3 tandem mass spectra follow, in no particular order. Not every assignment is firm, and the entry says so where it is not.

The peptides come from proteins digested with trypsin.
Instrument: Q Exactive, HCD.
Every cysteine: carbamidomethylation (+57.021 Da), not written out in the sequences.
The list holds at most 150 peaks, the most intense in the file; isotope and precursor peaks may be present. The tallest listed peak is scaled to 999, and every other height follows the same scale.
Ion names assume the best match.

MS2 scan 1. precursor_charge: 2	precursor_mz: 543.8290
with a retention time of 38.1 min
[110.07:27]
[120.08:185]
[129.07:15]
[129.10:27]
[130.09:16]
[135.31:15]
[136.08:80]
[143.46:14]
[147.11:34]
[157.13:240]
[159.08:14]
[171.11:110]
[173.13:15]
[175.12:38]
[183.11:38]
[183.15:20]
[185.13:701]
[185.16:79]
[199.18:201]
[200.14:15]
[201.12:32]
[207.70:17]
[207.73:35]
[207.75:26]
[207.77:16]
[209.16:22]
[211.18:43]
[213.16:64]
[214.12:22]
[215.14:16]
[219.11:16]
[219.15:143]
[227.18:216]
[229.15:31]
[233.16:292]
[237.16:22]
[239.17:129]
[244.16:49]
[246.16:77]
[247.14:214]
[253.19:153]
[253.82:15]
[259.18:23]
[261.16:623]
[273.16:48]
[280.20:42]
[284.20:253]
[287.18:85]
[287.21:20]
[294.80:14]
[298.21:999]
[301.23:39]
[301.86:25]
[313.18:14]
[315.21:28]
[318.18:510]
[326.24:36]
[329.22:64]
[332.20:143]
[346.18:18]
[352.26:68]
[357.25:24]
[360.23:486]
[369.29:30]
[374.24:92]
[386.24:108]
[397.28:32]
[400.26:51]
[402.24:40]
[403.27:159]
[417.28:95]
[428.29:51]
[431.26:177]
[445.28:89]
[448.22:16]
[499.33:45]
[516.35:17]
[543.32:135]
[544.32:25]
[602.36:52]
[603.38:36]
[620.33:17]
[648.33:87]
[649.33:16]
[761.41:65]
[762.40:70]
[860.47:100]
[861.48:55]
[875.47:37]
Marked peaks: none made
Putative peptide: unknown
Observed mass: 1085.643 Da

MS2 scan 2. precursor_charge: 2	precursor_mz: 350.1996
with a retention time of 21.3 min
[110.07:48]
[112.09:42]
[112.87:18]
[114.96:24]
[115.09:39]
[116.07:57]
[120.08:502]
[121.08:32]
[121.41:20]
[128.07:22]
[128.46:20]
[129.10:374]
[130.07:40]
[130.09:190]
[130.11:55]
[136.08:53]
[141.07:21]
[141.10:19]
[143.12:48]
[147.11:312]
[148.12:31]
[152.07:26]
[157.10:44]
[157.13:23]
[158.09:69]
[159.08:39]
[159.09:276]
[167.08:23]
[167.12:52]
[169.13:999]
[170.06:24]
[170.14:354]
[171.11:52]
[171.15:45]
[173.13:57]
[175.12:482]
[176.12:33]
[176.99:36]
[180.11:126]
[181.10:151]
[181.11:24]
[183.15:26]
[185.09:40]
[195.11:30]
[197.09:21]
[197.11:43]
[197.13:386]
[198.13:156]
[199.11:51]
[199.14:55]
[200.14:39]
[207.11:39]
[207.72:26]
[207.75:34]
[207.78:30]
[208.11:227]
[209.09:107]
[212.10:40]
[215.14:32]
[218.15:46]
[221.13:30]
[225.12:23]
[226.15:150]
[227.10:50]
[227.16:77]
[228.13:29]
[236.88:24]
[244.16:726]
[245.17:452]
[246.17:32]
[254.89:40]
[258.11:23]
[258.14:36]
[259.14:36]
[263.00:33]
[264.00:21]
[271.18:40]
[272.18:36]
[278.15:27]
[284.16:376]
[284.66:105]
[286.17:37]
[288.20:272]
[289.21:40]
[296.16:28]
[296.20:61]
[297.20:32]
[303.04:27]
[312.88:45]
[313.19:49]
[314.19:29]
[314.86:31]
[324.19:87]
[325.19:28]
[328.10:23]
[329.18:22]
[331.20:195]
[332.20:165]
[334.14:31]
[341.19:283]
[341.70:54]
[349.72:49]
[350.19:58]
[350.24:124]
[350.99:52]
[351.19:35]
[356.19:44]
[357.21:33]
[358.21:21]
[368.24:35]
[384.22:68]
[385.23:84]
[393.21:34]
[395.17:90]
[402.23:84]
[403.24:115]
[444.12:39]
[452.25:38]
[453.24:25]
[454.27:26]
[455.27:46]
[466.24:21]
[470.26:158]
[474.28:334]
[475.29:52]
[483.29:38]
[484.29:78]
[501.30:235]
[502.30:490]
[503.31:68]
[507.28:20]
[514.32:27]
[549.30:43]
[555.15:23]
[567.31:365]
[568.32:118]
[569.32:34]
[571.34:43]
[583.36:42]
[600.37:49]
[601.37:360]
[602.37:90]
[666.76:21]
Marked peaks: none made
Putative peptide: unknown
Observed mass: 698.385 Da

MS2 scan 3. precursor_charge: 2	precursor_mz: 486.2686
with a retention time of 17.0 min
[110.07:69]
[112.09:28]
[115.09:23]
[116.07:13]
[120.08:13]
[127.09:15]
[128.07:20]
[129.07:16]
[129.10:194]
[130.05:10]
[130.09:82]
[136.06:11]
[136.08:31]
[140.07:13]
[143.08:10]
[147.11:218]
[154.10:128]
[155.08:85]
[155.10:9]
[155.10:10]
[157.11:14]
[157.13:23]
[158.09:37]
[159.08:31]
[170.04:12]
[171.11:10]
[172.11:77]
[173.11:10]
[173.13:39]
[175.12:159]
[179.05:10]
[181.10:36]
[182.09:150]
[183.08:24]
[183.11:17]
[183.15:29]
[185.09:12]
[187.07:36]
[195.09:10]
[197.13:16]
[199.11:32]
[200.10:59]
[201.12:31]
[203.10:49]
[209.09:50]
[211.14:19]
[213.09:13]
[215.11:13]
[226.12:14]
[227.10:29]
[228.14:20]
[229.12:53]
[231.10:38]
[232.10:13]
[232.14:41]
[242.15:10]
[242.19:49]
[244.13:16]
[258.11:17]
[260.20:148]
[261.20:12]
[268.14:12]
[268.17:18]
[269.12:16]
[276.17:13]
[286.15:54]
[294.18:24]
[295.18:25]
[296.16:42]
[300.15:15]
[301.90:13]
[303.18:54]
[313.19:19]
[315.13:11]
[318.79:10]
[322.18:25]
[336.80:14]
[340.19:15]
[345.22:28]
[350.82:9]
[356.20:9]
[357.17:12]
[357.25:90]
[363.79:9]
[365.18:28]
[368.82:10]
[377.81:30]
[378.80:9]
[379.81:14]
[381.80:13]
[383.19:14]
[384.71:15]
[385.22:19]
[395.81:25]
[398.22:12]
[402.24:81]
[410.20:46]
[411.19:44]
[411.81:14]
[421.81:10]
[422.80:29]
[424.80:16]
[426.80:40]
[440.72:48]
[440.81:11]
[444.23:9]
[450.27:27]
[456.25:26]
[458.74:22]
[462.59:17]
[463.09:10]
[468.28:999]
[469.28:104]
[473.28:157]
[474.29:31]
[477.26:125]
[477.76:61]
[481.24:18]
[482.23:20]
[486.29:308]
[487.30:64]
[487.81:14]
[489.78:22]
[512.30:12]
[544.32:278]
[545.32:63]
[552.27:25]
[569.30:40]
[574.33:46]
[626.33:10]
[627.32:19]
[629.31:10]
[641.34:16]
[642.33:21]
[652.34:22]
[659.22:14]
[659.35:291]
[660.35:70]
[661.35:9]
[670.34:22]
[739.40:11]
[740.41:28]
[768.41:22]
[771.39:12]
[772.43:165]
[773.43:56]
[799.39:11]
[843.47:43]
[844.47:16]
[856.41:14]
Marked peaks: y1 175.12 | y2 303.18 | y3 402.24 | y5 659.35 | y6 772.43 | y7 843.47 | b2 200.10 | b3 313.19 | y1-18 157.11 | y1-17 158.09 | y2-17 286.15 | y3-17 385.22 | y5-18 641.34 | b2-18 182.09 | b2-17 183.08 | b3-18 295.18 | b3-17 296.16 | b5-18 552.27 | a2 172.11 | parent-18(2+) 477.26 | EQV internal 357.17 | R-17 immonium 112.09 | a2 M+1 173.11 | parent-18(2+) M+1 477.76 | y5 M+1 660.35 | y5 M+2 661.35 | y6 M+1 773.43 | y7 M+1 844.47
Putative peptide: QALEQVQR
Probability: 0.95
Formula: C40H70N14O14; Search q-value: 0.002; Observed mass: 970.523 Da